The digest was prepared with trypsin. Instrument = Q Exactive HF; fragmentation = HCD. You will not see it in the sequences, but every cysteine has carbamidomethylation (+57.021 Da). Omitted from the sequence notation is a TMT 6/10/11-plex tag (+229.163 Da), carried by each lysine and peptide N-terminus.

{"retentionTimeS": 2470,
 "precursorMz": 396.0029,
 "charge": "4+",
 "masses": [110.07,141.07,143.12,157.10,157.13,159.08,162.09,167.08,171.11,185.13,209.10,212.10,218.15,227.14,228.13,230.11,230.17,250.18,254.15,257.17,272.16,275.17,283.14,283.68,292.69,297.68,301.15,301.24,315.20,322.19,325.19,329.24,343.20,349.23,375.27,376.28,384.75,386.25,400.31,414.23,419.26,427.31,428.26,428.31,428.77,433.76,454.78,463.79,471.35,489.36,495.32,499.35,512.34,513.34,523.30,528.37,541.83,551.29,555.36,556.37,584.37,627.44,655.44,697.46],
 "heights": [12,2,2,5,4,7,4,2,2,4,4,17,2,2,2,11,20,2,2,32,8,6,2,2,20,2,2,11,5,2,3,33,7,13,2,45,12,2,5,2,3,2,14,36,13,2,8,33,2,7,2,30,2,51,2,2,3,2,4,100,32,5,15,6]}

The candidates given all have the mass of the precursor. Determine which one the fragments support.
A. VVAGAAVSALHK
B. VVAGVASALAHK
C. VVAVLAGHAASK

Option B. Count of matched b and y ions: 10 for A, 15 for B and 5 for C.

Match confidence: high, 99%
Marked peaks: 110.07 immonium H; 141.07 int(AS-H2O); 143.12 int(VA-CO); 157.10 int(GV); 157.13 int(AL-CO); 159.08 int(AS); 171.11 int(VA); 185.13 int(AL); 209.10 int(AH); 212.10 int(ASA-H2O); 228.13 int(VAG); 230.11 int(ASA); 230.17 intact tag; 254.15 int(SAL-H2O); 257.17 y2^2; 272.16 int(SAL); 292.69 y3^2; 301.24 a1; 322.19 int(LAH); 329.24 b1; 343.20 int(ASAL); 349.23 y4^2; 376.28 y1; 384.75 y5^2; 400.31 a2; 419.26 y6-H2O^2; 428.31 b2; 454.78 y7-H2O^2; 463.79 y7^2; 471.35 a3; 495.32 y2-H2O; 499.35 b3; 513.34 y2; 528.37 a4; 541.83 y9^2; 556.37 b4; 584.37 y3; 627.44 a5; 655.44 b5; 697.46 y4